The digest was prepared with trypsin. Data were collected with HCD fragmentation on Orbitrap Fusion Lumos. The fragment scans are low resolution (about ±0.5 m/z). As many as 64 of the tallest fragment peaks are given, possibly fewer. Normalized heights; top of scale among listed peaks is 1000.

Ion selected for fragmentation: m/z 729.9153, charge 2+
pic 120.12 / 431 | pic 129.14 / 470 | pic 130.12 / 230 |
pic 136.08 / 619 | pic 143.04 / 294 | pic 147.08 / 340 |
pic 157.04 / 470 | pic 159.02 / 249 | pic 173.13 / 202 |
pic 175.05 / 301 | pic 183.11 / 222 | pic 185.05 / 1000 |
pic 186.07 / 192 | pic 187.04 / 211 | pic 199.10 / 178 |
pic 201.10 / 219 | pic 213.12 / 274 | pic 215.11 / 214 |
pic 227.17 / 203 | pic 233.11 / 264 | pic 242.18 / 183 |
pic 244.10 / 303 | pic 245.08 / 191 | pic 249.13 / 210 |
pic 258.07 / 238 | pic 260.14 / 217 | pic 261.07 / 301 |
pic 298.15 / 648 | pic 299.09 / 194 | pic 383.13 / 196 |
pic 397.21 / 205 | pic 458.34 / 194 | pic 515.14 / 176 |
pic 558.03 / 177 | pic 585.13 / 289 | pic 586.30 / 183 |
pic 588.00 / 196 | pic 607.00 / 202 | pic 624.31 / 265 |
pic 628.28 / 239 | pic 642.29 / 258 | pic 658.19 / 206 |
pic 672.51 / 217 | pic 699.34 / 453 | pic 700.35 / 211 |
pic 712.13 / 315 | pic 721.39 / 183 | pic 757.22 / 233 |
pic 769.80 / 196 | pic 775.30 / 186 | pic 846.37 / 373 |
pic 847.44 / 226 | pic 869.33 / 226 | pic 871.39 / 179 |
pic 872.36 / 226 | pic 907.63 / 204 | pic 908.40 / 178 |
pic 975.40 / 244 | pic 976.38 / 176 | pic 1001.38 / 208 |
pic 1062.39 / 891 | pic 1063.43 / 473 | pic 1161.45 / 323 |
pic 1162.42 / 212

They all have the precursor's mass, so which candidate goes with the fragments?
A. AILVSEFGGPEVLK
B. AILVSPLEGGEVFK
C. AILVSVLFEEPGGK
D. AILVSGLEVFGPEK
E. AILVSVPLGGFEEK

Answer A: AILVSEFGGPEVLK. Matching b and y ions: 12 for A, 8 for B, 8 for C, 7 for D and 8 for E.

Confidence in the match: 0.99
Fragment assignments: 120.12 immonium F | 147.08 y1 | 157.04 a2 | 185.05 b2 | 242.18 y2-H2O | 260.14 y2 | 298.15 b3 | 397.21 b4 | 585.13 y5 or a6 | 624.31 y6-H2O | 642.29 y6 | 699.34 y7 | 700.35 y7 iso1 | 846.37 y8 | 847.44 y8 iso1 | 975.40 y9 | 976.38 y9 iso1 | 1062.39 y10 | 1063.43 y10 iso1 | 1161.45 y11 | 1162.42 y11 iso1